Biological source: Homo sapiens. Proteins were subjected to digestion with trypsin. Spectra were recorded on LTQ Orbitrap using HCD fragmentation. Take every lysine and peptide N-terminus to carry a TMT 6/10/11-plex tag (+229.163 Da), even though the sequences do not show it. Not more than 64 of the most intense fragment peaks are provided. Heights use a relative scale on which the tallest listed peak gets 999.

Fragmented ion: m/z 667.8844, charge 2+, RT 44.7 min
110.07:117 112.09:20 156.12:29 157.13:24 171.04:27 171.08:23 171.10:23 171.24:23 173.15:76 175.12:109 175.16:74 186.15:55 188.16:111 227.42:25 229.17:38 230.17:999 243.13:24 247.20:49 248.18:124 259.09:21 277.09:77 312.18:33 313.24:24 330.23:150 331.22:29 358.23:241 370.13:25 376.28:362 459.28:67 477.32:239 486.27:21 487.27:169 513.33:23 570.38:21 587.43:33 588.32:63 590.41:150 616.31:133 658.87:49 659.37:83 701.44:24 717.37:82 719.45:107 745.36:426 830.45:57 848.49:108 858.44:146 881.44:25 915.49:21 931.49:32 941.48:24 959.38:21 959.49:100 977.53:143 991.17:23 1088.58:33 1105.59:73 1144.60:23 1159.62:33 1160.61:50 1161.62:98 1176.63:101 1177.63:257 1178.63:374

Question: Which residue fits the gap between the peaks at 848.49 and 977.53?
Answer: The step is 129.04; glutamate (E) has residue mass 129.04 and matches it.

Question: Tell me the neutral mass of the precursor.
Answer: The calculation (m/z − 1.00728) × 2 returns 1333.754 Da.

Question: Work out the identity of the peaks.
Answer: [(230.17, "cleaved tag"), (243.13, "internal EL"), (259.09, "internal EE"), (330.23, "a1"), (358.23, "b1"), (376.28, "y1"), (459.28, "a2"), (477.32, "y2"), (487.27, "b2"), (588.32, "a3"), (590.41, "y3"), (616.31, "b3"), (658.87, "prec-H2O++"), (659.37, "prec-NH3++"), (701.44, "y4-H2O"), (717.37, "a4"), (719.45, "y4"), (745.36, "b4"), (830.45, "a5"), (848.49, "y5"), (858.44, "b5"), (931.49, "a6"), (941.48, "b6-H2O"), (959.49, "b6"), (977.53, "y6")]

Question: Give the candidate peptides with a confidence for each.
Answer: QEEELTK - confident, 99%

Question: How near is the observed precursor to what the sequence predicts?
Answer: Taking 667.8820 as the calculated m/z, the error equals +3.6 ppm.

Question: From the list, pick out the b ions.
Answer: b1, b2, b3, b4, b5 and b6.

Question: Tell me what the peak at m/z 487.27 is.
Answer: m/z: 487.27 | Ion: b2 | Description: the first 2 residues (QE), charge 1+